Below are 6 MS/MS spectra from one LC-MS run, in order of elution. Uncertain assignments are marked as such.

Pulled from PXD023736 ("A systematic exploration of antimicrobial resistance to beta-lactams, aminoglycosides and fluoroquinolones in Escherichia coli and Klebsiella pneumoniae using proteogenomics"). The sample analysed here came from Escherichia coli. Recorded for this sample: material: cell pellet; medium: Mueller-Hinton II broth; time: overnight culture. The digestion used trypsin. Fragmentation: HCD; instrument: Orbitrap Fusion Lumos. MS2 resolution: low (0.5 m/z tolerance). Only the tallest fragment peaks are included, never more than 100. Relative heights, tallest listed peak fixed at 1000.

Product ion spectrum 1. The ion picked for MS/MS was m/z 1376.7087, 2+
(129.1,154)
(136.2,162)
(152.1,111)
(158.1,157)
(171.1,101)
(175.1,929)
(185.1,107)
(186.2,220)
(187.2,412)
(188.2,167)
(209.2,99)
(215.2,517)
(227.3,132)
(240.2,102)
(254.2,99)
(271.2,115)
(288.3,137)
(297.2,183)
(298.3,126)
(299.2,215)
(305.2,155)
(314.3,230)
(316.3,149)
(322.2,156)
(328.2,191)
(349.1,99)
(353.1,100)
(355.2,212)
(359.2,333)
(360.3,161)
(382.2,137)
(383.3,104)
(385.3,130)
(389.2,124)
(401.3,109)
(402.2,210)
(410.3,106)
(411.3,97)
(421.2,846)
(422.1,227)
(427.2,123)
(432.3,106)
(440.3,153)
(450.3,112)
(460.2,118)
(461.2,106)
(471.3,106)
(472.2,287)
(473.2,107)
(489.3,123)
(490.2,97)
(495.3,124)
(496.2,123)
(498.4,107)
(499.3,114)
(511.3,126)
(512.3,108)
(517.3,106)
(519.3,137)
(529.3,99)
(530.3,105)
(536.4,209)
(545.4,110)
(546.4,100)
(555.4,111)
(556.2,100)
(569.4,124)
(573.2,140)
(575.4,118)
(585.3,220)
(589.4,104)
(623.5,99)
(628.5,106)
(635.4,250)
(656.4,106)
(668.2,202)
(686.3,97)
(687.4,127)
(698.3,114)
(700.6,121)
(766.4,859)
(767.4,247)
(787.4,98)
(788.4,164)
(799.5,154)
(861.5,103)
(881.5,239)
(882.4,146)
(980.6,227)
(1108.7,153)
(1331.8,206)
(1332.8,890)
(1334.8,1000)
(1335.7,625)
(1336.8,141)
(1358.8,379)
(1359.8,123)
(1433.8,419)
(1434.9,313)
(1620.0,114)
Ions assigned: imm(Y) (136.2); y1-NH3 (158.1); y1 (175.1); a2 (187.2); b2 (215.2); y2-NH3 (305.2); y2 (322.2); b3 (328.2); b4 (385.3); y3 (421.2); y3 isotope (422.1); b5-H2O (495.3); y4-NH3 (519.3); y4 (536.4); b6-H2O (623.5); y5 (635.4); b7 (698.3); y6 (766.4); y6 isotope (767.4); b8 (861.5); y7 (881.5); y7 isotope (882.4); y8 (980.6); y9 (1108.7); y11 (1334.8); y11 isotope (1335.7); y12 (1433.8); y12 isotope (1434.9)
Sequences that fit:
* TLLGQQGYGTLADVPEKVDMVDVFR with an M+1 precursor - 90%
Mods: none
Backbone bonds with an ion: 16 of 24

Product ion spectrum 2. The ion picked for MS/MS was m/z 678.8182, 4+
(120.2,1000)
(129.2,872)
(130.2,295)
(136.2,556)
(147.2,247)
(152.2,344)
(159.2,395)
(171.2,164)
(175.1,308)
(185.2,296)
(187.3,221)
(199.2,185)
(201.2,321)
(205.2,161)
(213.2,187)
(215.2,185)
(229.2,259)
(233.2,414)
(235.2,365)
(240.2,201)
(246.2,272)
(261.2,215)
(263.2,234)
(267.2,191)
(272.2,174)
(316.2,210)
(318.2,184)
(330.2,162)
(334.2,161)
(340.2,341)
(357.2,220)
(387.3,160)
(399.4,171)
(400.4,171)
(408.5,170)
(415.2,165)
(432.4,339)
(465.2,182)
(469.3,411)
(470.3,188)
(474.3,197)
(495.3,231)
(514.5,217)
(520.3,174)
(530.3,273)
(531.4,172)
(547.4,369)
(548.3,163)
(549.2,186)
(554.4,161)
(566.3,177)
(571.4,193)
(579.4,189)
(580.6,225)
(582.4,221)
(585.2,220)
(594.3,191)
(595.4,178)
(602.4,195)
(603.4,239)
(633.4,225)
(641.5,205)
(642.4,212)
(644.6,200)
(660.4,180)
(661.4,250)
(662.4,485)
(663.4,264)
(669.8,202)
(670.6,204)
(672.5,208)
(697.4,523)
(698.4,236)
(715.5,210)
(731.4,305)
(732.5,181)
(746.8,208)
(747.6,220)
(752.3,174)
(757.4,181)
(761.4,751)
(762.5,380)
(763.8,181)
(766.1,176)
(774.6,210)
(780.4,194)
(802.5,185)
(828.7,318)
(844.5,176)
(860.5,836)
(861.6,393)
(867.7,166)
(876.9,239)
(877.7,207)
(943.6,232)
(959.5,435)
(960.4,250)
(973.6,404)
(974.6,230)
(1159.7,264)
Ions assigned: imm(F) (120.2); imm(Y) (136.2); imm(W) (159.2); y1 (175.1); b4++ (235.2); b3 (340.2); y3 (432.4); b4 (469.3); y4-NH3 (530.3); y4 (547.4); y4 isotope (548.3); a5 (554.4); b5 (582.4); y5 (662.4); y5 isotope (663.4); b6 (697.4); b6 isotope (698.4); y6 (761.4); y6 isotope (762.5); y13++ (828.7); b7 (844.5); y7 (860.5); y7 isotope (861.6); b8 (959.5); b8 isotope (960.4); y8 (973.6); y8 isotope (974.6); y9 (1159.7)
Sequences that fit:
* AMHELDFDPYGFEWLVVDDKER with an M+1 precursor - 99%
Mods: none
Backbone bonds with an ion: 15 of 21
Protein match: 1,4-alpha-glucan branching enzyme GlgB (glgB, Q8X6X6)

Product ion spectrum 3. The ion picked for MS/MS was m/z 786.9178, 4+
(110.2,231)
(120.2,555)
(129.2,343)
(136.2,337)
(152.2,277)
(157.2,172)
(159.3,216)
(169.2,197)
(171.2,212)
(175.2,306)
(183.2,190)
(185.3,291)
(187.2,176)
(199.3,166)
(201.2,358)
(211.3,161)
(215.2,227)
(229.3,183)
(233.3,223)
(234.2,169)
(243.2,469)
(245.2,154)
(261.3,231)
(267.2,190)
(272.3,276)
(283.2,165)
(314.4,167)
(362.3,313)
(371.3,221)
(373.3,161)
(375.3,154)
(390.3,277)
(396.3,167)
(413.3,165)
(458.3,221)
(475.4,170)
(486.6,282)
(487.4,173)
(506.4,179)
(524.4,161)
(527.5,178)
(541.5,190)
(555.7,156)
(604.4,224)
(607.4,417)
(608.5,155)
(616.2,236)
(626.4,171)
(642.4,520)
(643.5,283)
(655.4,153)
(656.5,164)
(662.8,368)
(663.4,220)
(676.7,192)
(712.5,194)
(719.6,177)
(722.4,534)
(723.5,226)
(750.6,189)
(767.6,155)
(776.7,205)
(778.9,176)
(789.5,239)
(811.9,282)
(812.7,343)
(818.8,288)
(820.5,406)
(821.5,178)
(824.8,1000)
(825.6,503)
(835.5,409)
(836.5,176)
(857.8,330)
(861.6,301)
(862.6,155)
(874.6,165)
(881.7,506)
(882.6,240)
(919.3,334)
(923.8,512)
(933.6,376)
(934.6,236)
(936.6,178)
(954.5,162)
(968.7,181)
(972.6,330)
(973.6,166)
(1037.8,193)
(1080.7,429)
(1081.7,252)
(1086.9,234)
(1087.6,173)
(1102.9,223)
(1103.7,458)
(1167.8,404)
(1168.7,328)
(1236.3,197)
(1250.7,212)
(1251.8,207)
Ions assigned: imm(Y) (136.2); y1-H2O (157.2); y1 (175.2); b2-H2O (183.2); b2 (201.2); b3 (314.4); b4 (413.3); b5-H2O (524.4); b12++ or y12++ (662.8); b15++ (811.9); y15++ (818.8); y8 (857.8); b18++ or y9-H2O (954.5); y9 (972.6); y9 isotope (973.6); b20++ (1086.9)
Sequences that fit:
* EALVEQLREANAALIAQSYTDSLTGLPNR with an M+1 precursor - 45%

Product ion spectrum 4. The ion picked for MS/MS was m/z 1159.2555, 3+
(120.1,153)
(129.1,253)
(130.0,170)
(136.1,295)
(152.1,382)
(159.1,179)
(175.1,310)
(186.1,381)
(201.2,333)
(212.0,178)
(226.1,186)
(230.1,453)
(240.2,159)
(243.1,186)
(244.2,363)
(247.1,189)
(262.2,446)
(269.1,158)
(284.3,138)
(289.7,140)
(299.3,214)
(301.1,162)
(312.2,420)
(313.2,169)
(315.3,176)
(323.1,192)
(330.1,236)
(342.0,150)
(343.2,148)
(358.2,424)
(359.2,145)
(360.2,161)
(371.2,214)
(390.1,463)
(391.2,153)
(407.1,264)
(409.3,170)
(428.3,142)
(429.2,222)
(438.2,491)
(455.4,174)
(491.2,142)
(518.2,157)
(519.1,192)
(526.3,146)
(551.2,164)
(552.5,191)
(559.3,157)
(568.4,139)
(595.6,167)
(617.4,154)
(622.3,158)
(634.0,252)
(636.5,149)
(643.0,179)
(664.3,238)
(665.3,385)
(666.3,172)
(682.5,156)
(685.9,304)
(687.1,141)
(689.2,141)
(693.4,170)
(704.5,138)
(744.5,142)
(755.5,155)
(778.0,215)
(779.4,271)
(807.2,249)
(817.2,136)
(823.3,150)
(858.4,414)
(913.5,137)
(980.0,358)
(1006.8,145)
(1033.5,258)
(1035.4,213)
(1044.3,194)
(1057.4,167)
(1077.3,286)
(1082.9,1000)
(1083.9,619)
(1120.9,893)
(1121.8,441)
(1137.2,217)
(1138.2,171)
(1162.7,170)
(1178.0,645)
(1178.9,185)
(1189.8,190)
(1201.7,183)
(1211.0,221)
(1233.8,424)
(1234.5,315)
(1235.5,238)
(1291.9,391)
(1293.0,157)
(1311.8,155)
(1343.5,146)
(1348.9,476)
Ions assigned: imm(W) (159.1); y1 (175.1); b2-H2O (212.0); b2 (230.1); y2 (262.2); y4-H2O (559.3); y8 (1033.5); y28+++ (1082.9); y19++ or y29+++ (1120.9); y20++ (1178.0); y9 (1189.8); y21++ (1234.5); y22++ (1291.9); b24++ (1343.5); y23++ (1348.9)
Sequences that fit:
* DNPPQDLIDLNPN(deam)QSVPTLVDRELTLWESR - 15%
* DNPPQDLIDLNPNQSVPTLVDRELTLWESR with an M+1 precursor - 10%
* DNPPQDLIDLN(deam)PNQSVPTLVDRELTLWESR - 5%
* DNPPQDLIDLNPNQ(deam)SVPTLVDRELTLWESR - 5%

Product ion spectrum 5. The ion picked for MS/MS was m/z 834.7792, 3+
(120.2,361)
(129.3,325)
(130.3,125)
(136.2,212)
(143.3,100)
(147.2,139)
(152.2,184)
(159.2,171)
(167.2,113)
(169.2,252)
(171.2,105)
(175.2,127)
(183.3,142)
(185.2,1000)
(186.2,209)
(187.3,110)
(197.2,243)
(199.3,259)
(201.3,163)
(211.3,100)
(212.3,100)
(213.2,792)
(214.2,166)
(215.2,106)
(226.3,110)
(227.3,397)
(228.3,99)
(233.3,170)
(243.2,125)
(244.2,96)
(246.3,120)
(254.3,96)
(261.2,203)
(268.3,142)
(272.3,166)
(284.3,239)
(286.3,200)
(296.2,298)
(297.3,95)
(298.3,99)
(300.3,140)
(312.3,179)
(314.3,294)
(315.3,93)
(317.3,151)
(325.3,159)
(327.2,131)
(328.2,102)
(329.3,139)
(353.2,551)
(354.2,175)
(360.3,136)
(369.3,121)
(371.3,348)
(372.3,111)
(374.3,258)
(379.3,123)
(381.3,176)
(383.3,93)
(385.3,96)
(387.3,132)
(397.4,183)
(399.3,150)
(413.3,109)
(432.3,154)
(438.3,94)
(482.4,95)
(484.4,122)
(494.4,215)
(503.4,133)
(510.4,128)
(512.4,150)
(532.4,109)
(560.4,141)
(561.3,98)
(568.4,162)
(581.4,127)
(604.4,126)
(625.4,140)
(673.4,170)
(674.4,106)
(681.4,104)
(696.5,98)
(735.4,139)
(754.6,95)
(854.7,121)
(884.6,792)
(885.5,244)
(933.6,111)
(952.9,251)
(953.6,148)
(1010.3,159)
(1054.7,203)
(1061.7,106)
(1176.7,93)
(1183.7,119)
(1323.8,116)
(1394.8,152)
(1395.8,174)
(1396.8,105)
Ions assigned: imm(F) (120.2); y1-H2O (129.3); y1 (147.2); a2 (185.2); b2 (213.2); y2 (246.3); a3 (286.3); b3-H2O (296.2); y3-NH3 or b6++ (300.3); b3 (314.3); y3 (317.3); b4-H2O (353.2); b4-H2O isotope (354.2); b4 (371.3); b4 isotope (372.3); y4 (432.3); b5 (484.4); y5 (503.4); b6-H2O or b12-H2O++ (581.4); y6 (604.4); b7 (696.5); y7 (735.4); y14++ (754.6); y16++ (854.7); b17++ (884.6); y9 (933.6); y18++ (952.9); y19++ (1010.3); y10 (1061.7); y11 (1176.7); y12 (1323.8); y13 (1394.8)
Sequences that fit:
* (+26)-DATGIDPVSLIAFDKVVMTADAVK - 90%
Mods: an acetaldehyde adduct on the N-terminus
Backbone bonds with an ion: 20 of 23
Protein match: Large ribosomal subunit protein uL4 (rplD, P60725)

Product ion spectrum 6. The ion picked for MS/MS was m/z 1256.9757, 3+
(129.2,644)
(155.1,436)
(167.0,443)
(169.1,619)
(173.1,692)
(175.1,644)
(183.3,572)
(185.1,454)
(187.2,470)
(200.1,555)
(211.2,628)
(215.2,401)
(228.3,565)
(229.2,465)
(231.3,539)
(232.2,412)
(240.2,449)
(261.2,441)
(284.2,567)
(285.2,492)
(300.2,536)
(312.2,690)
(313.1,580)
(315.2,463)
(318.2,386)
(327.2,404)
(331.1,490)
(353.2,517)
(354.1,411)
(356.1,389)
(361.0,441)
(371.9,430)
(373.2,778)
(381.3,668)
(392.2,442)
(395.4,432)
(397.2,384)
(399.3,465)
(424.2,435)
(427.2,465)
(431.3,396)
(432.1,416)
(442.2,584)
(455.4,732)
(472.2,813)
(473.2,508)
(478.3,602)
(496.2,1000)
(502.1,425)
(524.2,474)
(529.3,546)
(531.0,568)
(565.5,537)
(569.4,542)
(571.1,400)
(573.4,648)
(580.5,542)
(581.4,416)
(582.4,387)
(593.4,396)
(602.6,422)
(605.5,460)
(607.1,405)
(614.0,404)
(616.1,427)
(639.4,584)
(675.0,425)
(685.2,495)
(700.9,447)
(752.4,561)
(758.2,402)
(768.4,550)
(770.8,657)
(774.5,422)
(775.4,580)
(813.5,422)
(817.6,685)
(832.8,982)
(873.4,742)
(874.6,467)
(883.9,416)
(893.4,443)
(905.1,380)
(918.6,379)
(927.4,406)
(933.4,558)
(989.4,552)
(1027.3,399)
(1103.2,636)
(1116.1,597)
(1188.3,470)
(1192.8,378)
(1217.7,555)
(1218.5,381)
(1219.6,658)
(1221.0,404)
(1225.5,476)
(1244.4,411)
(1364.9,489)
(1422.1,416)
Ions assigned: y1 (175.1); b3 (327.2); y2 (331.1); b7 (873.4); b7 isotope (874.6); y8 (893.4); y18++ (933.4); y19++ (989.4); y21++ (1103.2); b25++ (1364.9)
Sequences that fit:
* NPDMWTQNLFNAMARLARPGGTLATFTSAGFVRR with an M+1 precursor - 60%